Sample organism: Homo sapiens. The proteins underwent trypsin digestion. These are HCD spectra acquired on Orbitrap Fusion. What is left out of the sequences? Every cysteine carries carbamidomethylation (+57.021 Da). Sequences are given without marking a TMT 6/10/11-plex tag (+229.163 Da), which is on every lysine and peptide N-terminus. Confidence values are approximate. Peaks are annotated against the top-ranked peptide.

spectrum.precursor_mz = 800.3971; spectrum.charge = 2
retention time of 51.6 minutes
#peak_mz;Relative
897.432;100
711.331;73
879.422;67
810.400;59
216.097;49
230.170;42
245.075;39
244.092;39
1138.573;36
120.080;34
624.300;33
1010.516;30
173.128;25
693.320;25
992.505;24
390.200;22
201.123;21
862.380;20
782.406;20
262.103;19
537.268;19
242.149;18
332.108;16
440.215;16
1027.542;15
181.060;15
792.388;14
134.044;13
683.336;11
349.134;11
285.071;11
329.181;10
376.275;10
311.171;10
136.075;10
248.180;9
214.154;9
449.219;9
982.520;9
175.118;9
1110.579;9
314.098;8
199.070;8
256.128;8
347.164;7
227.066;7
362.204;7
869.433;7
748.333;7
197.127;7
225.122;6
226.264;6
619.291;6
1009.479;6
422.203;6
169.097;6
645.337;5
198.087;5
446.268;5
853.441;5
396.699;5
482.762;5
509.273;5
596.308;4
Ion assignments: 120.080 is F immonium; 134.044 is y(1); 173.128 is int. SL-CO; 198.087 is int. SQ-H2O; 201.123 is int. SL; 214.154 is int. LQ-CO; 216.097 is int. SQ; 230.170 is cleaved tag; 242.149 is int. LQ; 244.092 is y(2)-H2O; 245.075 is y(2)-NH3; 262.103 is y(2); 311.171 is int. SLQ-H2O; 329.181 is int. SLQ; 332.108 is y(3)-NH3; 349.134 is y(3); 362.204 is a(1); 390.200 is b(1); 509.273 is a(2); 537.268 is b(2); 596.308 is a(3); 624.300 is b(3); 683.336 is a(4); 693.320 is b(4)-H2O; 711.331 is b(4); 782.406 is a(5); 792.388 is b(5)-H2O; 810.400 is b(5); 869.433 is a(6); 879.422 is b(6)-H2O; 897.432 is b(6); 982.520 is a(7); 992.505 is b(7)-H2O; 1010.516 is b(7); 1110.579 is a(8); 1138.573 is b(8)
Leading candidate: CFSSVSLQLSQD - 99%
Modified residues: only the fixed ones; Molecular formula: C65[13C]4H111N16[15N]O24S; Cleavages seen: 11 of 11; From protein: Caveolin-2 (CAV2, P51636); Location: 151-162; Taxon: Homo sapiens; Precursor neutral mass: 1598.780 Da; Residues the ladder does not order: none